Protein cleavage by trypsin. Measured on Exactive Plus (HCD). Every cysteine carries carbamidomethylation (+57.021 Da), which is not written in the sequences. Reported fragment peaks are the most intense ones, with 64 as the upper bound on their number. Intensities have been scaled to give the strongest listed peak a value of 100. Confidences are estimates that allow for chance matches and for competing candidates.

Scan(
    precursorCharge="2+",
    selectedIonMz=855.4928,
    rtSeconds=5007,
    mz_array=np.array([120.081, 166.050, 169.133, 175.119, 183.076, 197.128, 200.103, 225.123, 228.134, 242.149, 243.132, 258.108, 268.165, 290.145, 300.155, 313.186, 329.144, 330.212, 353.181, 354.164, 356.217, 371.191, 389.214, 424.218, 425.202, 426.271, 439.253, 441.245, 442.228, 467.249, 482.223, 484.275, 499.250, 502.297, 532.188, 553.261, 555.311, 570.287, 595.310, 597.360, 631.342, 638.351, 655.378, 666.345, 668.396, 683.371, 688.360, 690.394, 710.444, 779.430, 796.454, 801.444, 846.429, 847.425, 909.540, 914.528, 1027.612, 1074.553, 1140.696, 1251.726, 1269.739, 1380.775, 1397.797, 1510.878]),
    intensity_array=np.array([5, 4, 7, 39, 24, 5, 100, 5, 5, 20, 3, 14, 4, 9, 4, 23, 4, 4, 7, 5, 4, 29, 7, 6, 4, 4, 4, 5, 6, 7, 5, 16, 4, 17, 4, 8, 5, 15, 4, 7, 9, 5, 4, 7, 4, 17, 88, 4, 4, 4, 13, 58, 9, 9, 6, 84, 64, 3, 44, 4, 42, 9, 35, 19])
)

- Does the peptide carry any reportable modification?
  No, none to report.

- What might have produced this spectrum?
  AQIQELIILGELVDR
Probability correct: 99%
Other contenders: none

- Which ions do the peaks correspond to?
  y1 at 175.12; b2-17 at 183.08; b2 at 200.10; internal EL-18 at 225.12; internal QI at 242.15; internal EL at 243.13; internal QE at 258.11; y2 at 290.15; internal LGE at 300.16; b3 at 313.19; internal IQE-18 at 353.18; internal ELI at 356.22; internal IQE at 371.19; y3 at 389.21; b4-17 at 424.22; b4 at 441.25; internal IQEL at 484.28; internal QIQE at 499.25; y4 at 502.30; b5-17 at 553.26; b5 at 570.29; y5 at 631.34; a6 at 655.38; b6-17 at 666.35; b6 at 683.37; y6 at 688.36; y12-18^2 at 690.39; b7-17 at 779.43; b7 at 796.45; y7 at 801.44; b8 at 909.54; y8 at 914.53; y9 at 1027.61; y10 at 1140.70; y11-18 at 1251.73; y11 at 1269.74; y12-17 at 1380.78; y12 at 1397.80; y13 at 1510.88

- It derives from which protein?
  Phosphomethylpyrimidine synthase (thiC, Q2RIM5), residues 240 to 254 (shared; other genes: 2).

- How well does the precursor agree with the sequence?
  The error is -0.8 ppm, given a calculated m/z of 855.4934.